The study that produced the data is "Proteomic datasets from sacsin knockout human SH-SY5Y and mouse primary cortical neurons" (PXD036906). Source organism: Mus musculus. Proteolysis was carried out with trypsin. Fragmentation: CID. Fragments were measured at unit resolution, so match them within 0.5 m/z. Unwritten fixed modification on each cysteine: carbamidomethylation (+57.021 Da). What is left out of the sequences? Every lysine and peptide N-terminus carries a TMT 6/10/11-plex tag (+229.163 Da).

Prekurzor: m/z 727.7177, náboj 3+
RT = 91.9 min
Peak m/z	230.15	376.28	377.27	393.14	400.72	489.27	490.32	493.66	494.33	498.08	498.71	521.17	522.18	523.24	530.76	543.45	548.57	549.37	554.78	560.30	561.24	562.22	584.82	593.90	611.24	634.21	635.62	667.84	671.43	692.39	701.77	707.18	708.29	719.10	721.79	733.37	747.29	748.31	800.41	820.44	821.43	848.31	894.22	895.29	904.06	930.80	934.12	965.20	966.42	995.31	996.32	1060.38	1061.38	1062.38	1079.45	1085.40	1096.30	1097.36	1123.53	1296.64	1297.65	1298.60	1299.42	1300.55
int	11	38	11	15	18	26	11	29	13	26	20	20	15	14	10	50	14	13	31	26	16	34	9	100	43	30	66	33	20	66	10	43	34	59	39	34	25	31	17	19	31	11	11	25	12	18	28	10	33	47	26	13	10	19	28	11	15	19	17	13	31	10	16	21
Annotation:
* 593.90 = b10++
* 543.45 = b9++
* 995.31 = y8+
* 721.79 = precursor-H2O+++
* 733.37 = y13++
* 996.32 = y8+ isotope
* 930.80 = b16++
* 584.82 = b10-H2O++
Sequences that fit:
  LDDGSIGVVTPYADQVFR 0.60